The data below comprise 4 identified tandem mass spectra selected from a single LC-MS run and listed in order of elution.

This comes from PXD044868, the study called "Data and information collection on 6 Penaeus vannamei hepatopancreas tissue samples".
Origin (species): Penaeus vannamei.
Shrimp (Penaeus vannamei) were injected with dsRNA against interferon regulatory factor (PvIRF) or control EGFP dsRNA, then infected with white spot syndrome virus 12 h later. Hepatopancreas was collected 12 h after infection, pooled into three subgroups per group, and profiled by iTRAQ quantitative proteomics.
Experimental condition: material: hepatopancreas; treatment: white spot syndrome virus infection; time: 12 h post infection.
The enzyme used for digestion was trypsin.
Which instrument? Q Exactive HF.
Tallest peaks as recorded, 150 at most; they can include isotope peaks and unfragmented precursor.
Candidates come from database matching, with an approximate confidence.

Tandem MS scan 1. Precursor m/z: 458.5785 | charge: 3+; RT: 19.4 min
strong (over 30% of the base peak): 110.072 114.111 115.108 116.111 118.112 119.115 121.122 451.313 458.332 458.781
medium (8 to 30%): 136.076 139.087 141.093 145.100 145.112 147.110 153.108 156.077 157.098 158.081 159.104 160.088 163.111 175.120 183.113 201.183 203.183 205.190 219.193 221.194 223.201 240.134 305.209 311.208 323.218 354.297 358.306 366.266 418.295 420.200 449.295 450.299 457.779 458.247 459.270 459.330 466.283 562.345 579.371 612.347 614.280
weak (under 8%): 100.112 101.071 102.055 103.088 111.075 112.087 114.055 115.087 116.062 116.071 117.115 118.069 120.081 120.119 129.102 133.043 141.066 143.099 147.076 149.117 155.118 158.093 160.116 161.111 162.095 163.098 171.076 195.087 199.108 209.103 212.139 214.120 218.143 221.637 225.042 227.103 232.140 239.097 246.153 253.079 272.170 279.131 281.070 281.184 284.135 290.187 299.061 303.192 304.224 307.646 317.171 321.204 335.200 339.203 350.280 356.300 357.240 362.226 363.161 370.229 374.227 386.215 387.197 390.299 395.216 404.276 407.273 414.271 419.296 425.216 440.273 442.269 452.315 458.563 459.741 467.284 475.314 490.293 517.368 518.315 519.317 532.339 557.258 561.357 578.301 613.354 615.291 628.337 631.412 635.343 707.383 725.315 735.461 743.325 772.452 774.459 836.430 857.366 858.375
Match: (+304.21)-LVNEGHC(+71.04)AR
Probability correct: 90%
Close rivals: n/a
Protein's organism: Penaeus vannamei
Fragment annotation:
102.06  immonium E
110.07  immonium H
111.08  immonium H 13C
112.09  immonium R-NH3
114.11  tag reporter
115.11  tag reporter
116.11  tag reporter
117.12  tag reporter
118.11  tag reporter
119.12  tag reporter
120.12  tag reporter
121.12  tag reporter
158.09  y1-NH3
175.12  y1
246.15  y2
279.13  y4²⁺
305.21  whole tag
307.65  y5²⁺
363.16  y6-H2O²⁺
390.30  a1
418.30  b1
419.30  b1 13C
420.20  y3
517.37  b2
557.26  y4
614.28  y5
631.41  b3
725.32  y6-H2O
743.33  y6
857.37  y7
858.38  y7 13C

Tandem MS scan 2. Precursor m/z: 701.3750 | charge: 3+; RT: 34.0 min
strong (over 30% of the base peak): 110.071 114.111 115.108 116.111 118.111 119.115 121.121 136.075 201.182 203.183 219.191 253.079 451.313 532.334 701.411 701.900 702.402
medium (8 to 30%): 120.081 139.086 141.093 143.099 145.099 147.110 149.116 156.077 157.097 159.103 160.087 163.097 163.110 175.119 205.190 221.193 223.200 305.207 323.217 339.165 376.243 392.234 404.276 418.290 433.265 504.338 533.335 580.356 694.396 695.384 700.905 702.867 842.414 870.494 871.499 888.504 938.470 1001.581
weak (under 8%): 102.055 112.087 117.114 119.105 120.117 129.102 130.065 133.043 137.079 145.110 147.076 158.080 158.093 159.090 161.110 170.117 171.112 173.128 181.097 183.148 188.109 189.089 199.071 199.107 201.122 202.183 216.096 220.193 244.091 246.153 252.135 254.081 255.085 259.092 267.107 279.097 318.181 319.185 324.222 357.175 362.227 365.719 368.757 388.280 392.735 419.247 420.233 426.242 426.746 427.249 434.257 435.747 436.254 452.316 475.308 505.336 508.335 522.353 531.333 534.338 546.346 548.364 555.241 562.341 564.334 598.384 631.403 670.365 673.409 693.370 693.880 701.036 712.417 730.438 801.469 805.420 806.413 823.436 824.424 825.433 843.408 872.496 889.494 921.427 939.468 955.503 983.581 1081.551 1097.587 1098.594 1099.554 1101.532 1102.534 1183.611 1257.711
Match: (+304.21)-AGVPTASLYNEN(+0.98)EK(+304.21)
Probability correct: 90%
Close rivals: (+304.21)-AGVPTASLYN(+0.98)ENEK(+304.21) [5%]
Too few site-determining ions to place the modification firmly.
Protein's organism: Penaeus vannamei
Fragment annotation, assuming the first:
102.06  immonium E
114.11  tag reporter
115.11  tag reporter
116.11  tag reporter
117.11  tag reporter
118.11  tag reporter
119.11  tag reporter
119.12  tag reporter
120.12  tag reporter
121.12  tag reporter
136.08  immonium Y
137.08  immonium Y 13C
305.21  whole tag
357.18  internal-PTAS
376.24  b1
433.27  b2
451.31  y1
452.32  y1 13C
504.34  a3
532.33  b3
533.34  b3 13C
534.34  b3 13C2
562.34  y2-H2O
580.36  y2
695.38  y3
712.42  b5-H2O
730.44  b5
801.47  b6
806.41  y4-H2O
824.42  y4
825.43  y4 13C
870.49  b7-H2O
871.50  b7-H2O 13C
872.50  b7-H2O 13C2
888.50  b7
921.43  y5-NH3
938.47  y5
939.47  y5 13C
983.58  b8-H2O
1001.58  b8
1101.53  y6
1102.53  y6 13C

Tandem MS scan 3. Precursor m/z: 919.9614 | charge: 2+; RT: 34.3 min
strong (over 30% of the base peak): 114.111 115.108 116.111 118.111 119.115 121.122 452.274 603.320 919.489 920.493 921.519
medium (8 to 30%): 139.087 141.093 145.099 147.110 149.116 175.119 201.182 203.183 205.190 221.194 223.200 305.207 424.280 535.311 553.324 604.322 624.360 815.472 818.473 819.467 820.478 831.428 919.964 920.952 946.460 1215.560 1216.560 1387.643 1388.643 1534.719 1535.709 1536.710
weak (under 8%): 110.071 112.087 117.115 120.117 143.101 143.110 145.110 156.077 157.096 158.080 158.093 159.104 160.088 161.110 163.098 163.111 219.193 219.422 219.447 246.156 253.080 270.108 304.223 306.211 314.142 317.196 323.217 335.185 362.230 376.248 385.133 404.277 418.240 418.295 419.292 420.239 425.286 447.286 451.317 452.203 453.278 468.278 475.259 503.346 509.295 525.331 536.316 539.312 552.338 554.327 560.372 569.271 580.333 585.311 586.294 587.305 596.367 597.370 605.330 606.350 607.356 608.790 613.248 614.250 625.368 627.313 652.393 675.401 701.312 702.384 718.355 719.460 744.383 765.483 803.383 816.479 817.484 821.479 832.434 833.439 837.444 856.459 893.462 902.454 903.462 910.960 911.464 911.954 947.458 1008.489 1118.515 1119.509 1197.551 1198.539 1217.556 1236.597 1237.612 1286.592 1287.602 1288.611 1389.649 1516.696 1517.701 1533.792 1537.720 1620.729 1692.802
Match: (+304.21)-FTAPGDDLDQGTAAR
Probability correct: 99%
Close rivals: n/a
Protein's organism: Penaeus vannamei
Fragment annotation:
112.09  immonium R-NH3
114.11  tag reporter
115.11  tag reporter
116.11  tag reporter
117.12  tag reporter
118.11  tag reporter
119.12  tag reporter
120.12  tag reporter
121.12  tag reporter
158.09  y1-NH3
175.12  y1
246.16  y2
270.11  internal-PGD
317.20  y3
385.13  internal-PGDD
418.24  y4
424.28  a1
425.29  a1 13C
452.27  b1
453.28  b1 13C
475.26  y5
525.33  a2
535.31  b2-H2O
536.32  b2-H2O 13C
553.32  b2
554.33  b2 13C
585.31  y6-H2O
586.29  y6-NH3
596.37  a3
597.37  a3 13C
603.32  y6
604.32  y6 13C
605.33  y6 13C2
606.35  b3-H2O
607.36  b3-H2O 13C
613.25  internal-PGDDLD
614.25  internal-PGDDLD 13C
624.36  b3
625.37  b3 13C
701.31  y7-NH3
718.36  y7
831.43  y8
832.43  y8 13C
833.44  y8 13C2
893.46  b6
910.96  precursor-H2O²⁺
911.46  precursor-H2O²⁺ 13C
919.96  precursor²⁺
946.46  y9
947.46  y9 13C
1008.49  b7
1118.52  y11
1119.51  y11 13C
1197.55  y12-H2O
1198.54  y12-NH3
1215.56  y12
1216.56  y12 13C
1217.56  y12 13C2
1236.60  b9
1286.59  y13
1287.60  y13 13C
1288.61  y13 13C2
1387.64  y14
1388.64  y14 13C
1389.65  y14 13C2

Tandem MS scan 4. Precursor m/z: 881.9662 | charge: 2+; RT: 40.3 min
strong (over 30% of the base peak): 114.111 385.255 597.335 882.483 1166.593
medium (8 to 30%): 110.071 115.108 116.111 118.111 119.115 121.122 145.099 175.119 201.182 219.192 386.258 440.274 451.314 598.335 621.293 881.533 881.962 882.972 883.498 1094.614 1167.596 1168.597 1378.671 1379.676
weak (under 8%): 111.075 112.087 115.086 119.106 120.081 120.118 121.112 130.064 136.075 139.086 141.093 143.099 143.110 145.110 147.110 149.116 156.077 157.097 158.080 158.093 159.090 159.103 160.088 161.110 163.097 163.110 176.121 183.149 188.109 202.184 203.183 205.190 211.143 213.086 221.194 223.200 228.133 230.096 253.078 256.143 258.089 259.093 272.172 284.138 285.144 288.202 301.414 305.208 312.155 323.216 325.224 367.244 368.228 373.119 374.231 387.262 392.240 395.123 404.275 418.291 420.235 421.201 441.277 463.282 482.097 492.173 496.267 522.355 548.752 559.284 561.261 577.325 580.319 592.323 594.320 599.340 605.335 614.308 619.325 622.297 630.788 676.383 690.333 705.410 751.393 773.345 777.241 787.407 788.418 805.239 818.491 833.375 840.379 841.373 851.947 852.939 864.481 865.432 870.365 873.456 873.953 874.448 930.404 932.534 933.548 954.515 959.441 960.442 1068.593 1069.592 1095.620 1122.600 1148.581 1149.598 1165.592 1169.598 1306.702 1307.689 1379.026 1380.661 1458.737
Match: (+304.21)-SAELLNPDPDPIR and a sodium ion in place of a proton (+21.982 Da), position not fixed by the fragments
Probability correct: 90%
Close rivals: n/a
Fragment annotation:
112.09  immonium R-NH3
114.11  tag reporter
115.11  tag reporter
116.11  tag reporter
118.11  tag reporter
119.11  tag reporter
119.12  tag reporter
120.12  tag reporter
121.11  tag reporter
121.12  tag reporter
158.09  y1-NH3
175.12  y1
176.12  y1 13C
183.15  internal-PI-CO
211.14  internal-PI
213.09  internal-PD
228.13  internal-LN
288.20  y2
367.24  y3-H2O
368.23  y3-NH3
385.26  y3
386.26  y3 13C
387.26  y3 13C2
392.24  b1
463.28  b2
592.32  b3
597.34  y5
598.34  y5 13C
599.34  y5 13C2
705.41  b4
818.49  b5
873.46  precursor-NH3²⁺
873.95  precursor-NH3²⁺ 13C
874.45  precursor-NH3²⁺ 13C2
881.96  precursor²⁺
932.53  b6
1148.58  b8-H2O
1166.59  b8
1167.60  b8 13C
1168.60  b8 13C2
1169.60  b8 13C3
1378.67  b10
1379.68  b10 13C